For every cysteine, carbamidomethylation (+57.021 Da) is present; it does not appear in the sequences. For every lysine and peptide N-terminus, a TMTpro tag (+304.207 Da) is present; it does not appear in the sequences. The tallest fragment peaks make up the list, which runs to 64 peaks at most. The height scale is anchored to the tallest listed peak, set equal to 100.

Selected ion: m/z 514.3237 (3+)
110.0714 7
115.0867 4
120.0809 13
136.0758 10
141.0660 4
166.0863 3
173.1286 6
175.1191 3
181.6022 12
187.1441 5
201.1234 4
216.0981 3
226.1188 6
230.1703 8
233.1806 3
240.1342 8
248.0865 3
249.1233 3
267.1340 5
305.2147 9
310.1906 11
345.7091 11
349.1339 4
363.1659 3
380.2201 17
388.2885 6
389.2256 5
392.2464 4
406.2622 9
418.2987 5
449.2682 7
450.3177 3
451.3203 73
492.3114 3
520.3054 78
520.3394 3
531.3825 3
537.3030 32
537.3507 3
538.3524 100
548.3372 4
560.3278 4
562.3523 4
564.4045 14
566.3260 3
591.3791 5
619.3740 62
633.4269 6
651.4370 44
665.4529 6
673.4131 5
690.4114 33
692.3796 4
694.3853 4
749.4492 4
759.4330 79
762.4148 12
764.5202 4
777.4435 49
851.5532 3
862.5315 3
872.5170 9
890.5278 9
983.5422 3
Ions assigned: 173.1286 int. SL-CO | 201.1234 int. SL | 305.2147 intact tag | 392.2464 b1 | 449.2682 b2 | 451.3203 y1 | 492.3114 a3 | 520.3054 b3 | 520.3394 y2-H2O | 538.3524 y2 | 591.3791 a4 | 619.3740 b4 | 633.4269 y3-H2O | 651.4370 y3 | 690.4114 b5 | 749.4492 a6 | 759.4330 b6-H2O | 764.5202 y4 | 777.4435 b6 | 851.5532 y5 | 862.5315 a7 | 872.5170 b7-H2O | 890.5278 b7
Peptide call: SGAVASLLSK
Match confidence: 99%
Calculated mass: 1539.9481 Da
Explained intensity: 69%
Backbone bonds with an ion: 9 of 9
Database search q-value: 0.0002
From protein: CXXC-type zinc finger protein 5 (Cxxc5, Q91WA4)
Residues: 133-142
Measured neutral mass: 1539.949 Da
Stretches of unproven order: none

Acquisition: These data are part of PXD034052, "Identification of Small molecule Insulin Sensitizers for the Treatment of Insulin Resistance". Taxonomy: Mus musculus. Peptides were produced with trypsin as the protease. The fragmentation method was HCD, and the measurements were made on Orbitrap Eclipse.